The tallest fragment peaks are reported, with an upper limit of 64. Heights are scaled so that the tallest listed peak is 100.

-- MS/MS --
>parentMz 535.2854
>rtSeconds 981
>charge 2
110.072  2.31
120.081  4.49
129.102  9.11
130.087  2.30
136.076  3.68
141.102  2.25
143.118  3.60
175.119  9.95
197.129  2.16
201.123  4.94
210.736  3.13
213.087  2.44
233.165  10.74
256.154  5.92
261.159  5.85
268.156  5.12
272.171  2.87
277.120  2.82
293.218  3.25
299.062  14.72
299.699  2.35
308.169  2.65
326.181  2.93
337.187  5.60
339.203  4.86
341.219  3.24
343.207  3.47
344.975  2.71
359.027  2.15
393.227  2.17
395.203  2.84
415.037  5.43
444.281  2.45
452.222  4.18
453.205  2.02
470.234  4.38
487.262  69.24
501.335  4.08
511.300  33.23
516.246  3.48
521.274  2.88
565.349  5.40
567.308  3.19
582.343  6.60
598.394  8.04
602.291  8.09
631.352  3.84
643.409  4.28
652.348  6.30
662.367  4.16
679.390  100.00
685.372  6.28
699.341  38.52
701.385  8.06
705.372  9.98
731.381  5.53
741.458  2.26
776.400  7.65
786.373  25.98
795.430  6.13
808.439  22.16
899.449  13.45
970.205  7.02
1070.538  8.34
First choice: GILSPDPNTR (0.99)
Modified residues: none
Elemental formula: C45H76N14O16
Error: -0.1 ppm
Explained intensity: 31%
Bonds covered: 6 of 9
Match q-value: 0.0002
Order taken from the database: G1-I2, P7-T9
Peak assignments: 143.118 a2 | 175.119 y1 | 470.234 y4-NH3 | 487.262 y4 | 602.291 y5 | 699.341 y6 | 776.400 b8-H2O | 786.373 y7 | 899.449 y8

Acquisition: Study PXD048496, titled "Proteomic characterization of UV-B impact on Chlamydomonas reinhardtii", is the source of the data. The sample analysed here came from Chlamydomonas reinhardtii. Proteolytic enzyme: trypsin. Instrument used: Q Exactive HF.